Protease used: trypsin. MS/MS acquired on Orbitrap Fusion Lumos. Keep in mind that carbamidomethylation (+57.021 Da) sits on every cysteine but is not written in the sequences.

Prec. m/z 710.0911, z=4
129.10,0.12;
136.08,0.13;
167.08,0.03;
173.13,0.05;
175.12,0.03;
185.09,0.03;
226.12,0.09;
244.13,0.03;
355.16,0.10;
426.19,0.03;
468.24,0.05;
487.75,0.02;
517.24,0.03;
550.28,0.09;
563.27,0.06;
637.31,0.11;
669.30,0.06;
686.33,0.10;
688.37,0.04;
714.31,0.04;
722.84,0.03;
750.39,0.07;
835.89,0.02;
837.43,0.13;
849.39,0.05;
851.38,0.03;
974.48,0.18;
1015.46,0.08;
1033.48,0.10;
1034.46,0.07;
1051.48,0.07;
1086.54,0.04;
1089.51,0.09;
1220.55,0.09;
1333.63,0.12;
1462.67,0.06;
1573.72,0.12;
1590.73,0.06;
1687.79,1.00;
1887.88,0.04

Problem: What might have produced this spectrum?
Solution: KNPMTNYTTVPQELMDHSISPFMR 0.99

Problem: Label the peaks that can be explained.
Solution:
175.12 y1
550.28 y4
637.31 y5
750.39 y6
837.43 y7
974.48 y8
487.75 y8 2+
1089.51 y9
1220.55 y10
1333.63 y11
1462.67 y12
1590.73 y13
1687.79 y14
563.27 y14 3+
686.33 b6
849.39 b7
1051.48 b9
722.84 y12-H2O 2+
1573.72 y13-NH3
835.89 y14-NH3 2+
226.12 b2-NH3
669.30 b6-NH3
1033.48 b9-H2O
1034.46 b9-NH3
517.24 b9-H2O 2+
167.08 internal SP-H2O
185.09 internal SP
355.16 internal PQE
468.24 internal PQEL
714.31 internal PQELMD
136.08 imm Y

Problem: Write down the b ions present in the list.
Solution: b6, b7 and b9.

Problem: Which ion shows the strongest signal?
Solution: That peak, m/z 1687.79, is y14: the last 14 residues (PQELMDHSISPFMR), charge 1+.

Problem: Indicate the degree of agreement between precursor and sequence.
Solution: The calculated m/z comes out at 710.0909, for an error of +0.2 ppm.